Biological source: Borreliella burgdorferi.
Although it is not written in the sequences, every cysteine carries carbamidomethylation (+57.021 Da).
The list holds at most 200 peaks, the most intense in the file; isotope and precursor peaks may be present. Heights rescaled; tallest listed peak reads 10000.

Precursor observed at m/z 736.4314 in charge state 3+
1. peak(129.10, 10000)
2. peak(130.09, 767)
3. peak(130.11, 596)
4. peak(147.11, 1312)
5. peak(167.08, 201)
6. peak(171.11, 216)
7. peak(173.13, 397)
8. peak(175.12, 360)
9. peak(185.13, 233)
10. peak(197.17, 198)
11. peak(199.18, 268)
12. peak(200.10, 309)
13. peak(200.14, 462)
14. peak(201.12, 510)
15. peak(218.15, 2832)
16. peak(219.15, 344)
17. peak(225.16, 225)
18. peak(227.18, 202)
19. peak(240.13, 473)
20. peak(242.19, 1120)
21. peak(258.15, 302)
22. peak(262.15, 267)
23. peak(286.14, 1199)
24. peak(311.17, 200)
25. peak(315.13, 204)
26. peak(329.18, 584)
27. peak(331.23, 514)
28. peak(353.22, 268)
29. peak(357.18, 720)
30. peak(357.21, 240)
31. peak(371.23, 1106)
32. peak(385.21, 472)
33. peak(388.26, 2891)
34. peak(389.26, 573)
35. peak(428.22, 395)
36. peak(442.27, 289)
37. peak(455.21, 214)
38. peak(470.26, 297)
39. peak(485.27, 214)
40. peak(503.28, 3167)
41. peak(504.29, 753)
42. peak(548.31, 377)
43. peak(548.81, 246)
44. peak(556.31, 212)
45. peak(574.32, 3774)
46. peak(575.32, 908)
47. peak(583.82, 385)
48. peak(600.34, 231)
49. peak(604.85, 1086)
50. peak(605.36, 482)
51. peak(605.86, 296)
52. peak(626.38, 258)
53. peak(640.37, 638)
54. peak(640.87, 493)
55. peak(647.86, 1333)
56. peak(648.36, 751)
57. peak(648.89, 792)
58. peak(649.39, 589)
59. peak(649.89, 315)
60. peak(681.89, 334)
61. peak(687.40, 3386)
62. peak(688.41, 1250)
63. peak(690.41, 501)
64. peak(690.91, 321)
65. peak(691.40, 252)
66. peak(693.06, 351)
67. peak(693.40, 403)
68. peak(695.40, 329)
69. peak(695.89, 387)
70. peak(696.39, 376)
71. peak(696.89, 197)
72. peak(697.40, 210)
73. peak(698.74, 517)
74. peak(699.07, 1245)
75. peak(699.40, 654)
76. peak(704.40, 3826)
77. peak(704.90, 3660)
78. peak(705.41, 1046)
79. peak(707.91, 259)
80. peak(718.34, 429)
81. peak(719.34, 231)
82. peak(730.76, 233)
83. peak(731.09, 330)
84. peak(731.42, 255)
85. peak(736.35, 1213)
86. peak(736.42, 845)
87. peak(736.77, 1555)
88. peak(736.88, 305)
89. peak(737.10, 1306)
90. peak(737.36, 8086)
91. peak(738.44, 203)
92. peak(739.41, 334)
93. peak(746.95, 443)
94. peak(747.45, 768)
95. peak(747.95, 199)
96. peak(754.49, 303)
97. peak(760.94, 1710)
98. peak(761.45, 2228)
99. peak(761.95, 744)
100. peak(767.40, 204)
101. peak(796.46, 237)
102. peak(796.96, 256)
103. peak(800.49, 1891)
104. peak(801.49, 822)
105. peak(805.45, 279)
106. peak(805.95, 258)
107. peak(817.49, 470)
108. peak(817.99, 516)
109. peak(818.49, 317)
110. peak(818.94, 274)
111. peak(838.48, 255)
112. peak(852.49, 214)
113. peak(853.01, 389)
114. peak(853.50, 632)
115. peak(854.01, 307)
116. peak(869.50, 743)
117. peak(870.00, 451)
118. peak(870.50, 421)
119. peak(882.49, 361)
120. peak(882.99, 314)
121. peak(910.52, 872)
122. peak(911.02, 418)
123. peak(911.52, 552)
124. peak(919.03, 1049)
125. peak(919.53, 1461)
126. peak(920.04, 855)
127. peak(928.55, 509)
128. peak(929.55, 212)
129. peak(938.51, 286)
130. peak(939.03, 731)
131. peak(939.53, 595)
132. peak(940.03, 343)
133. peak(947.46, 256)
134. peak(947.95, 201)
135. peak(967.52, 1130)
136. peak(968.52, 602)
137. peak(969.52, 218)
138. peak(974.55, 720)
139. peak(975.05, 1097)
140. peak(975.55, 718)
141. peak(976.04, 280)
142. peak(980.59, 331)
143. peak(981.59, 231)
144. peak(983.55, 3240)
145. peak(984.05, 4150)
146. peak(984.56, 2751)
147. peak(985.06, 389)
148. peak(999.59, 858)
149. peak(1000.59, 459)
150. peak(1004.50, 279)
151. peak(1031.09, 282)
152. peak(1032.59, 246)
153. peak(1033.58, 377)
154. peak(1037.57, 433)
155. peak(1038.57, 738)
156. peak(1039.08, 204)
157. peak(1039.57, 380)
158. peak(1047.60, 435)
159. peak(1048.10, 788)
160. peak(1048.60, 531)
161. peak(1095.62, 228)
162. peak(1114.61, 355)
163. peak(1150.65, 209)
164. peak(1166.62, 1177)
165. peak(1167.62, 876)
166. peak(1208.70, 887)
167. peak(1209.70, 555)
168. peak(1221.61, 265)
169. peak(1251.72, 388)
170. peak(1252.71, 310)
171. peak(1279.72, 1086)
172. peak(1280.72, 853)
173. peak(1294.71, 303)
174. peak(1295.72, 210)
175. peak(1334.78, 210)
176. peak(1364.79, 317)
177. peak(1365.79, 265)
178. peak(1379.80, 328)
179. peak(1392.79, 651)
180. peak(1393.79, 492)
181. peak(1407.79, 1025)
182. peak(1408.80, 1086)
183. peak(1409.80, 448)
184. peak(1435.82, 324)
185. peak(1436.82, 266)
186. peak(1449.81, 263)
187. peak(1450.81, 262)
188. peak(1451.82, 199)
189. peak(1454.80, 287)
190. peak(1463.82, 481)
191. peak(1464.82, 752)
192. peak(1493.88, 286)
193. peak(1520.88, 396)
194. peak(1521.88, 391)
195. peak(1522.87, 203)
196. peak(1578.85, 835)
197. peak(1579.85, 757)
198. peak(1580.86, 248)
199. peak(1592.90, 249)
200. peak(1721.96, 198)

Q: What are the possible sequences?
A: IKEVKRPELDAQIIAN(deam)GIAK
Assignment confidence: 99%
Not ruled out: -

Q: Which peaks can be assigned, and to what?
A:
m/z 129.10: y1-H2O
m/z 130.09: y1-NH3
m/z 130.11: y1-H2O 13C
m/z 147.11: y1
m/z 171.11: int(GI)
m/z 185.13: int(IA)
m/z 199.18: int(II-CO)
m/z 200.10: int(AQ)
m/z 200.14: y2-H2O
m/z 201.12: y2-NH3
m/z 218.15: y2
m/z 219.15: y2 13C
m/z 225.16: b2-NH3
m/z 227.18: int(II)
m/z 240.13: int(KE-H2O)
m/z 242.19: b2
m/z 258.15: int(KE)
m/z 286.14: int(N(deam)GI)
m/z 315.13: int(DAQ)
m/z 331.23: y3
m/z 353.22: b3-H2O
m/z 357.18: int(IAN(deam)G)
m/z 357.21: int(KEV)
m/z 371.23: b3
m/z 388.26: y4
m/z 389.26: y4 13C
m/z 428.22: int(LDAQ)
m/z 455.21: int(PELD)
m/z 503.28: y5
m/z 504.29: y5 13C
m/z 574.32: y6
m/z 575.32: y6 13C
m/z 604.85: b10²⁺
m/z 605.36: b10²⁺ 13C
m/z 605.86: b10²⁺ 13C2
m/z 640.37: b11²⁺
m/z 640.87: b11²⁺ 13C
m/z 687.40: y7
m/z 688.41: y7 13C
m/z 695.40: b12-H2O²⁺
m/z 695.89: b12-NH3²⁺
m/z 696.39: b12-NH3²⁺ 13C
m/z 696.89: b12-NH3²⁺ 13C2
m/z 697.40: b12-NH3²⁺ 13C3
m/z 698.74: y19³⁺
m/z 699.07: y19³⁺ 13C
m/z 699.40: y19³⁺ 13C2
m/z 704.40: b12²⁺
m/z 704.90: b12²⁺ 13C
m/z 705.41: b12²⁺ 13C2
m/z 730.76: p-NH3³⁺
m/z 731.09: p-NH3³⁺ 13C
m/z 731.42: p-NH3³⁺ 13C2
m/z 736.42: p³⁺
m/z 736.77: p³⁺ 13C
m/z 737.10: p³⁺ 13C2
m/z 754.49: b6
m/z 760.94: b13²⁺
m/z 761.45: b13²⁺ 13C
m/z 761.95: b13²⁺ 13C2
m/z 800.49: y8
m/z 801.49: y8 13C
m/z 805.45: y15²⁺
m/z 805.95: y15²⁺ 13C
m/z 817.49: b14²⁺
m/z 817.99: b14²⁺ 13C
m/z 818.49: b14²⁺ 13C2
m/z 853.01: b15²⁺
m/z 853.50: b15²⁺ 13C
m/z 854.01: b15²⁺ 13C2
m/z 869.50: y16²⁺
m/z 870.00: y16²⁺ 13C
m/z 870.50: y16²⁺ 13C2
m/z 910.52: b16²⁺
m/z 911.02: b16²⁺ 13C
m/z 911.52: b16²⁺ 13C2
m/z 919.03: y17²⁺
m/z 919.53: y17²⁺ 13C
m/z 920.04: y17²⁺ 13C2
m/z 928.55: y9
m/z 929.55: y9 13C
m/z 939.03: b17²⁺
m/z 939.53: b17²⁺ 13C
m/z 940.03: b17²⁺ 13C2
m/z 974.55: y18-H2O²⁺
m/z 975.05: y18-NH3²⁺
m/z 975.55: y18-NH3²⁺ 13C
m/z 976.04: y18-NH3²⁺ 13C2
m/z 980.59: b8
m/z 981.59: b8 13C
m/z 983.55: y18²⁺
m/z 984.05: y18²⁺ 13C
m/z 984.56: y18²⁺ 13C2
m/z 985.06: y18²⁺ 13C3
m/z 999.59: y10
m/z 1000.59: y10 13C
m/z 1031.09: b19²⁺
m/z 1047.60: y19²⁺
m/z 1048.10: y19²⁺ 13C
m/z 1048.60: y19²⁺ 13C2
m/z 1114.61: y11
m/z 1208.70: b10
m/z 1209.70: b10 13C
m/z 1379.80: a12
m/z 1407.79: b12
m/z 1408.80: b12 13C
m/z 1409.80: b12 13C2
m/z 1520.88: b13
m/z 1521.88: b13 13C
m/z 1522.87: b13 13C2